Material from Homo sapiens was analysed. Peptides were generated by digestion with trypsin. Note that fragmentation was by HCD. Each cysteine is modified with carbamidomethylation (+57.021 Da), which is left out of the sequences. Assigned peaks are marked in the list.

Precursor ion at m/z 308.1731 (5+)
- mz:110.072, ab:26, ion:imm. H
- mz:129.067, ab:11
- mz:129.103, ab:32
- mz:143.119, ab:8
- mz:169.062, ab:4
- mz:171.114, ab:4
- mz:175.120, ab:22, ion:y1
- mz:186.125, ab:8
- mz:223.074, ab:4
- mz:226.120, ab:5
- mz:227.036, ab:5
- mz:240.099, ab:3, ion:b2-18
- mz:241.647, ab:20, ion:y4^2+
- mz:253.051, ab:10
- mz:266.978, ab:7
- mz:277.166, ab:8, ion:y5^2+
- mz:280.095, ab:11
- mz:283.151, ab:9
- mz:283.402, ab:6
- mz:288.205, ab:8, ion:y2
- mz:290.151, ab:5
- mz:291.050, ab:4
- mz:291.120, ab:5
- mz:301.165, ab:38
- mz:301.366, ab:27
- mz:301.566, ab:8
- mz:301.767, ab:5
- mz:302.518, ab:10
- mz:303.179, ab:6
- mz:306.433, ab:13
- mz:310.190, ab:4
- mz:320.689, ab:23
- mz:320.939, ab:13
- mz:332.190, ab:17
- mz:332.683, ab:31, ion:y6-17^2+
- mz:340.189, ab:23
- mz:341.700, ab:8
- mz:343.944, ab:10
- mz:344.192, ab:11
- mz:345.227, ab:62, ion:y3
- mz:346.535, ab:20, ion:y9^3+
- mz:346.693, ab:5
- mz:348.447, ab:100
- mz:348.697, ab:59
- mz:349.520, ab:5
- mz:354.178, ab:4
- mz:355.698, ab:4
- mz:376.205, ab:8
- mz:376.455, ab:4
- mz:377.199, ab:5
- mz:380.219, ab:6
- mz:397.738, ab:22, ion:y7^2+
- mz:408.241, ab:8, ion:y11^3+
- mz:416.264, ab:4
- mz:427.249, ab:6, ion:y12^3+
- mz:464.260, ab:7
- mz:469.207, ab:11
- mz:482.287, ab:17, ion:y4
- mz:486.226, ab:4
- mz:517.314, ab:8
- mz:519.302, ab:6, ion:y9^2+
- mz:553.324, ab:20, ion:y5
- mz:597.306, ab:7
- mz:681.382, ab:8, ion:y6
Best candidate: EQGGKDKLQAHGIR
Estimated confidence: 99%
Modifications: none; Theoretical neutral mass: 1535.8168 Da; Precursor error: +8.0 ppm; Bond coverage: 10 of 13; Protein match: Uridine 5'-monophosphate synthase (UMPS, P11172); Protein positions: 156-169; Organism: Homo sapiens; Precursor neutral mass: 1535.829 Da